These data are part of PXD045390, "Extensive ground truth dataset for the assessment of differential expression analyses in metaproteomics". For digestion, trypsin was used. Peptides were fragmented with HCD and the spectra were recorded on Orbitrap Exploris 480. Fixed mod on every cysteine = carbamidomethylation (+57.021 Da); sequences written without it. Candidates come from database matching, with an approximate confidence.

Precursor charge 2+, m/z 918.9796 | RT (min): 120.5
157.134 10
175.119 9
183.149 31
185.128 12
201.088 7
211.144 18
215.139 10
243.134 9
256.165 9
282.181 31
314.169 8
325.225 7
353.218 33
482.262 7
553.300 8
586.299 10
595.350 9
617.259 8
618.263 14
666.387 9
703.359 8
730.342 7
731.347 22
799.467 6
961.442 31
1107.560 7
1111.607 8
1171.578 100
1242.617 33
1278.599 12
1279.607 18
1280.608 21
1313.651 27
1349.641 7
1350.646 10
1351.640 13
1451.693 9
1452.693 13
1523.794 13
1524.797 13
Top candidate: EIAPIAAPIPYDYFTR - 0.99
Mods: none | Chemical formula: C88H129N19O24 | Bonds covered: 8 of 15 | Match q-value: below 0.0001 | Neutral mass: 1835.945 Da | Residues whose order the peaks leave open: E1-I2, P4-I5, P8-I9, P10-D12, Y13-T15
Fragment assignments: 175.119 = y1, 586.299 = y4, 961.442 = y7, 1171.578 = y9, 1242.617 = y10, 1313.651 = y11, 1523.794 = y13, 243.134 = b2, 314.169 = b3, 595.350 = b6, 666.387 = b7, 215.139 = a2, 157.134 = internal-IA-CO, 183.149 = internal-PI-CO, 185.128 = internal-IA, 211.144 = internal-PI, 256.165 = internal-IAA, 282.181 = internal-IAP, 353.218 = internal-APIA, 1524.797 = y13 isotope